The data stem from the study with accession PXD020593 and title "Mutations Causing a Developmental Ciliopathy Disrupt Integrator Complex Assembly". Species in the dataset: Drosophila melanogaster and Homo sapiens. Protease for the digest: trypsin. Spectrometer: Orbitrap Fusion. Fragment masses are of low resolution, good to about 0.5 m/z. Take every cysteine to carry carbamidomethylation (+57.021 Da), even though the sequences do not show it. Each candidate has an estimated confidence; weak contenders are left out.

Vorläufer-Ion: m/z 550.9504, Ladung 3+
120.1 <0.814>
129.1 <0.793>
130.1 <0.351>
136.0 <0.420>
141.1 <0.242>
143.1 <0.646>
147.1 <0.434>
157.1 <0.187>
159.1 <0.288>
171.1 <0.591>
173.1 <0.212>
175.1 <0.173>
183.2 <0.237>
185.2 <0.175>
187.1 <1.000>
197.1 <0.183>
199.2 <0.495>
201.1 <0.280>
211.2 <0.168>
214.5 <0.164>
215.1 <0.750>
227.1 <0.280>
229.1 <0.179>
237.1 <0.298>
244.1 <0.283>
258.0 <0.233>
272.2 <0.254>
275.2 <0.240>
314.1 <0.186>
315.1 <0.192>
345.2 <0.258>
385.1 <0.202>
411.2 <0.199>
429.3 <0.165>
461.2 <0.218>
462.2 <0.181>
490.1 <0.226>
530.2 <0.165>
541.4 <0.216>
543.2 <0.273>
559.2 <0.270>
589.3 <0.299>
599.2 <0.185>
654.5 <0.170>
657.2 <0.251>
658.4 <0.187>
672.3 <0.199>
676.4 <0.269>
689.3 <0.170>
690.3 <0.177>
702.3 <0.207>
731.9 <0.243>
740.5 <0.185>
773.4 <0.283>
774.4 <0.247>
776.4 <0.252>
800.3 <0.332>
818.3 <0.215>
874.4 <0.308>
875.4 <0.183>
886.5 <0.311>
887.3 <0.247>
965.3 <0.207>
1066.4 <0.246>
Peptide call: VAEGVETFEDIWKK
Estimated probability: 99%
Chemical formula: C76H115N17O24
Calculated monoisotopic mass: 1649.8301 Da
Mass error: -0.4 ppm
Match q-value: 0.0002
Protein: CCR4-NOT transcription complex subunit 3 (Not3, Q7K126)
Location: 18-31
Observed mass: 1649.829 Da
Residues whose order the peaks leave open: G4-E6, T7-F8, D10-I11
Labelled peaks: {"immonium F": 120.1, "y1-H2O": 129.1, "a2": 143.1, "b2": 171.1, "y1": 147.1, "immonium W": 159.1, "y11^2": 676.4, "y5^2": 345.2, "a3": 272.2, "y13^2": 776.4, "y8": 1066.4, "y2": 275.2, "y3": 461.2, "y6": 818.3, "y5-NH3": 672.3, "y5": 689.3, "b10-H2O^2": 530.2}